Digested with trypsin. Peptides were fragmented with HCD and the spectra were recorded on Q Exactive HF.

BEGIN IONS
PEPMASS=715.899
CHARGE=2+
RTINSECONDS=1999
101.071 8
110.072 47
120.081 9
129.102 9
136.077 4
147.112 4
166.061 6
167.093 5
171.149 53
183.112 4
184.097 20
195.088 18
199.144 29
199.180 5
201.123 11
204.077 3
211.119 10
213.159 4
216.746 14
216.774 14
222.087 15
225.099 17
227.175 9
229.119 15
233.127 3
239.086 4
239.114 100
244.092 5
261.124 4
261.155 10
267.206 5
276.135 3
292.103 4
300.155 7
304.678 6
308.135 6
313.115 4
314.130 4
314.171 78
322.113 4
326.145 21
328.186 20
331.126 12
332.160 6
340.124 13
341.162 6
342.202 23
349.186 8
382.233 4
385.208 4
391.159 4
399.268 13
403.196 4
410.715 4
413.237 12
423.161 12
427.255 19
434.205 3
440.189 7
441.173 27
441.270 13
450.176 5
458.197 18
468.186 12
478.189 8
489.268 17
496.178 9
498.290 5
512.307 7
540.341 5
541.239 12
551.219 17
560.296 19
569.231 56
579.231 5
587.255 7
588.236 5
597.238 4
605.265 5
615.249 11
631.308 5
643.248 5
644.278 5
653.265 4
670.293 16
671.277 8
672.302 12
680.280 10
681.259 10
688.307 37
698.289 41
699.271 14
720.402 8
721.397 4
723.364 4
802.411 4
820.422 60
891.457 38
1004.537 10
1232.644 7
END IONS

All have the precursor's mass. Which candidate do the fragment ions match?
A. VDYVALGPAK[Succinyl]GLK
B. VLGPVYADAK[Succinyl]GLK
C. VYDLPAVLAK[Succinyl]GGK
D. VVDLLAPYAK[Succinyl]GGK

D fits best. How many b and y ions match? 1 for A, 2 for B, 4 for C and 14 for D.

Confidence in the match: very strong
Peak identities:
- 314.171: b3
- 820.422: y7
- 171.149: a2
- 891.457: y8
- 199.144: b2
- 342.202: internal-DLL
- 328.186: internal-VDL
- 427.255: b4
- 560.296: y5
- 489.268: y4
- 441.270: internal-VDLL
- 413.237: internal-DLLA
- 261.155: y3
- 1004.537: y9
- 129.102: y1-18
- 1232.644: y11
- 332.160: internal-APY
- 540.341: b5
- 136.077: immonium Y
- 723.364: y6
- 147.112: y1
- 410.715: y7(2+)
- 403.196: internal-APYA